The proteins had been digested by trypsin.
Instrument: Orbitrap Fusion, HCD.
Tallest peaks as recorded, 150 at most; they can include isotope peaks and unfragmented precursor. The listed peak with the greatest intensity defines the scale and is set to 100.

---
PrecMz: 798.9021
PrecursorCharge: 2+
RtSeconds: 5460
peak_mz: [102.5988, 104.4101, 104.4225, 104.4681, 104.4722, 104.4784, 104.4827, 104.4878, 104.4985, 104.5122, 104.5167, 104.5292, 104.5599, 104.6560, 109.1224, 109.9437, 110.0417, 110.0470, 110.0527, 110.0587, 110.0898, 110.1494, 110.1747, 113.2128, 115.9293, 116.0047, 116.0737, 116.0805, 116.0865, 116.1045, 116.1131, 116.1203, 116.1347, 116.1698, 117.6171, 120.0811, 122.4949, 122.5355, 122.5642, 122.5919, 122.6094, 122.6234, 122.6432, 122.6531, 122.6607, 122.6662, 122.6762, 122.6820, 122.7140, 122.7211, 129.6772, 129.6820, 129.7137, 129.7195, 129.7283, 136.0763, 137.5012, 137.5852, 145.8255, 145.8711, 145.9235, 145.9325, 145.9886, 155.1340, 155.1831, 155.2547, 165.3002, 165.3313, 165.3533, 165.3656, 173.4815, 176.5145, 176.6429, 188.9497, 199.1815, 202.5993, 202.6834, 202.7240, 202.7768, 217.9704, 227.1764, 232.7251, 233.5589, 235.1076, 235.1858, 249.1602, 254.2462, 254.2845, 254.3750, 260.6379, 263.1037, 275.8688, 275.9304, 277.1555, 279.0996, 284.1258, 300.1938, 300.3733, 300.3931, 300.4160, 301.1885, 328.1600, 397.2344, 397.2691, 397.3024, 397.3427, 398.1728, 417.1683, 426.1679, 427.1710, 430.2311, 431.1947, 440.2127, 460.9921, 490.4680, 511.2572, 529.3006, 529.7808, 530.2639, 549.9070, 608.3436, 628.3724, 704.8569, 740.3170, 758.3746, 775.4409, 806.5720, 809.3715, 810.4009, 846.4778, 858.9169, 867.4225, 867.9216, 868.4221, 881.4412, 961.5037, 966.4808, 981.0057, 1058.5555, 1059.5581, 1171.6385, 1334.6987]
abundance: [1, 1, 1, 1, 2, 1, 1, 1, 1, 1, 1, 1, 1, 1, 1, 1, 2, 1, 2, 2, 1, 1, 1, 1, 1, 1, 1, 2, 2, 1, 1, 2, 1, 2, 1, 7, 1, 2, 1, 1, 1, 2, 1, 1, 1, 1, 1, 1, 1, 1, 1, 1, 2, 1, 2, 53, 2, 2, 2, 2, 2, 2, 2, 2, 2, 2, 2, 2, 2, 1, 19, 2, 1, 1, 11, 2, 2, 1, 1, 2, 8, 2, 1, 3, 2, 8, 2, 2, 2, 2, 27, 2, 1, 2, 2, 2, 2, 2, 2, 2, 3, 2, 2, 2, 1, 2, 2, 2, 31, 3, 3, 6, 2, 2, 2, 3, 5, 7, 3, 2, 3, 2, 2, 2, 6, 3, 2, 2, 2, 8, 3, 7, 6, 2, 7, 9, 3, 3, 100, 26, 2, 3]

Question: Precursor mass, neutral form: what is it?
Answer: Neutral mass = 2 × (m/z − 1.00728) = 1595.790 Da.

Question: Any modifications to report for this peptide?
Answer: No modification to report.

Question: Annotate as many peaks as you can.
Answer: y3 +GPK 301.1885, y4 +E 430.2311, y5 +V 529.3006, y6 +V 628.3724, y7 +F 775.4409, y8 +A 846.4778, y9 +D 961.5037, y10 +P 1058.5555, y10++ 529.7808, y11 +L 1171.6385, y12 +Y 1334.6987, b2 +FD 263.1037, b3 +Y 426.1679, a2 235.1076, a3 398.1728, internal-YL-CO 249.1602, internal-YL 277.1555, internal-DY 279.0996, internal-PDA 284.1258, internal-PDAF 431.1947, internal-PDAFV 530.2639, imm F 120.0811, imm Y 136.0763, b3 isotope 427.1710, y10 isotope 1059.5581

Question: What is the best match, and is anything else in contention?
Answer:
- FDYLPDAFVVEGPK: high

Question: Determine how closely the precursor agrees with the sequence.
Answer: Referenced to the computed m/z of 798.9009, the error is +1.6 ppm.

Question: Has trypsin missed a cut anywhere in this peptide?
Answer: No, none.

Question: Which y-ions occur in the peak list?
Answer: y3, y4, y5, y6, y7, y8, y9, y10, y11 and y12.

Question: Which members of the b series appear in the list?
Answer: b2 and b3.